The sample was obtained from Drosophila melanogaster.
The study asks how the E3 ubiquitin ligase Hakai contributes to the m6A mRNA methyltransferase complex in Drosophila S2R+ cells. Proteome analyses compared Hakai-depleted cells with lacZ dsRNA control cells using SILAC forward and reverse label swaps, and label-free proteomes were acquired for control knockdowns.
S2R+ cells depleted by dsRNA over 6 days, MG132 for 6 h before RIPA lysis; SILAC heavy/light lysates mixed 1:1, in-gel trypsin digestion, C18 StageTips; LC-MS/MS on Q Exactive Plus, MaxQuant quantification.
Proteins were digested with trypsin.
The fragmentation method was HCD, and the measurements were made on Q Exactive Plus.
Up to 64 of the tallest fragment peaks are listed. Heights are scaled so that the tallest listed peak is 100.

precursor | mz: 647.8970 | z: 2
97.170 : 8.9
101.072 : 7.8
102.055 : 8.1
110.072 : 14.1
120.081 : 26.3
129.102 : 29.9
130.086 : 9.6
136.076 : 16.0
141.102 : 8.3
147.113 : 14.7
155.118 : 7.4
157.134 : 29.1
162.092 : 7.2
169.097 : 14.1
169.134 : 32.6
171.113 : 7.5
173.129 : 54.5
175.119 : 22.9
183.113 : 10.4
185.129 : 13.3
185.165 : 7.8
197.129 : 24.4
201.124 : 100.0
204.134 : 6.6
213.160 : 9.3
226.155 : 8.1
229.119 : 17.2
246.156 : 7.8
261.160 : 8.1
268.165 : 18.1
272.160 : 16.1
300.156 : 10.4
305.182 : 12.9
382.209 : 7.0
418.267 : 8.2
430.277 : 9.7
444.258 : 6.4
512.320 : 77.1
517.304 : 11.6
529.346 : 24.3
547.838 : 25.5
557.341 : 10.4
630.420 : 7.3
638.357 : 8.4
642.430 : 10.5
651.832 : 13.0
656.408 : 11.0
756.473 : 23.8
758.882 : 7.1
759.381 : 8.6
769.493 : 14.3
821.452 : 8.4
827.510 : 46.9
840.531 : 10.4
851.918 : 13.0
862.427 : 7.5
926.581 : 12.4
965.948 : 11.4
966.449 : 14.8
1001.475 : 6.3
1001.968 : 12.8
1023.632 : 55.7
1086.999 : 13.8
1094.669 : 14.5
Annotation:
* 175.119 = y1
* 246.156 = y2
* 430.277 = y4
* 529.346 = y5
* 642.430 = y6
* 756.473 = y7
* 827.510 = y8
* 926.581 = y9
* 1023.632 = y10
* 512.320 = y10²⁺
* 1094.669 = y11
* 547.838 = y11²⁺
* 201.124 = b2
* 272.160 = b3
* 183.113 = b2-H2O
* 173.129 = a2
* 141.102 = int AP-CO
* 157.134 = int IA-CO
* 169.097 = int AP
* 169.134 = int PV-CO
* 171.113 = int VA
* 185.129 = int IA
* 185.165 = int IV-CO
* 197.129 = int PV
* 213.160 = int IV
* 268.165 = int APV
* 382.209 = int PVAN
Best match: SIAPVANIVAIAR - almost certain, 99%
Modified residues: none | Elemental formula: C58H103N17O16 | Share of listed intensity explained: 62% | Backbone bonds with an ion: 10 of 12 | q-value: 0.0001 | Neutral mass: 1293.779 Da | Residues whose order the peaks leave open: S1-I2, A10-I11
Likely interfering peptide: GEGPIALVLAPTR/2 at m/z 647.38, with y4 444.258, y5 557.341, y6 656.408, y7 769.493, y8 840.531